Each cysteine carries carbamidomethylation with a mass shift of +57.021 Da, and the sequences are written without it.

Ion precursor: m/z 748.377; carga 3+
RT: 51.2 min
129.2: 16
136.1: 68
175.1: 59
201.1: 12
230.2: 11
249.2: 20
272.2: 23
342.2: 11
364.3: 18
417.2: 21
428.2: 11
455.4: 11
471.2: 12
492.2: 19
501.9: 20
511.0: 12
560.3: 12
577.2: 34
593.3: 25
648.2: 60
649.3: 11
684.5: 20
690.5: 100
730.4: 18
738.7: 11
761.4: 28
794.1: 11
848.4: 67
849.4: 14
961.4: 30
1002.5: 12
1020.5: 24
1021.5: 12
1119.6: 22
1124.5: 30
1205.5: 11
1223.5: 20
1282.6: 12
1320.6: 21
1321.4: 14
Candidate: ILHQTPDSQVYLSIACGANR [0.99]
Mods: only the fixed ones
Chemical formula: C96H155N29O31S
Theoretical neutral mass: 2242.1165 Da
Explained intensity: 75%
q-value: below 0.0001
From protein: TBC1 domain family member 8B (TBC1D8B, Q0IIM8)
Protein positions: 65-84
Taxon: Homo sapiens
Neutral mass: 2242.109 Da
Marked peaks:
y1 175.1
y4 417.2
y5 577.2
y6 648.2
y7 761.4
y8 848.4
y9 961.4
y10 1124.5
y11 1223.5
b3 364.3
b4 492.2
b5 593.3
b6 690.5
b9 1020.5
b9^2 511.0
b10 1119.6
b10^2 560.3
b11 1282.6
y3-18 342.2
b9-18 1002.5
Imm-Y 136.1
y6 13C 649.3
y8 13C 849.4
b9 13C 1021.5

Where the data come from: In terms of species, the sample is from Homo sapiens. Sample details: run type: fraction series; strain: HCCLM3; material: cultured cells; health: hepatocellular carcinoma; medium: DMEM with 10% fetal bovine serum; extract: whole-cell lysate tryptic peptides, high-pH reversed-phase fractionated; fraction: 1. Enzyme used for proteolysis: trypsin. MS/MS on Q Exactive HF, fragmentation by HCD. Fragment m/z values are accurate only to about 0.5.